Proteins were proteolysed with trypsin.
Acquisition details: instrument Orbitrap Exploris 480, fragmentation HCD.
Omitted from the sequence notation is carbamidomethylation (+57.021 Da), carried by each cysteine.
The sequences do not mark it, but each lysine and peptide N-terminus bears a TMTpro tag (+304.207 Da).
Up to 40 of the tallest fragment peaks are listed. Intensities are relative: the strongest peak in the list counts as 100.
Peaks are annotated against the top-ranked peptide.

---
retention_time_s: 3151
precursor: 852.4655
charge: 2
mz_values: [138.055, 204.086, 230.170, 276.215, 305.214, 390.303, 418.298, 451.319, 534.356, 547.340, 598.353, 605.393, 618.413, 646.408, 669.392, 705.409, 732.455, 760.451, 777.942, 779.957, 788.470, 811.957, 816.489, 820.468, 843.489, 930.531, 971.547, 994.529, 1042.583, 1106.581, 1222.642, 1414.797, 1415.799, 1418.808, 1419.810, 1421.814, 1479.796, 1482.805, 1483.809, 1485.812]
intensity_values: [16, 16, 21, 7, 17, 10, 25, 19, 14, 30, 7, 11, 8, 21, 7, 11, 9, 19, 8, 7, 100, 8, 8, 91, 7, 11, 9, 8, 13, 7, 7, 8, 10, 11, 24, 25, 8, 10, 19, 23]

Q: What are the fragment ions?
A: 451.319: y1, 598.353: y2, 669.392: y3, 418.298: b1, 547.340: b2, 646.408: b3, 760.451: b4, 1106.581: b7, 534.356: y2-CH4SO, 605.393: y3-CH4SO, 994.529: y6-CH4SO, 1222.642: y8-CH4SO, 843.489: b5-CH4SO, 971.547: b6-CH4SO, 1042.583: b7-CH4SO, 390.303: a1, 618.413: a3, 732.455: a4, 820.468: precursor-CH4SO++, 305.214: tag ion

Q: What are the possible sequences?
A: {"LEVNM(ox)QAM(ox)K": 0.99}

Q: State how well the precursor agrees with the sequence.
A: By calculation the m/z is 852.4694, which means an error of -4.6 ppm.

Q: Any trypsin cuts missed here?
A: There are none.

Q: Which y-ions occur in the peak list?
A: y1, y2 and y3.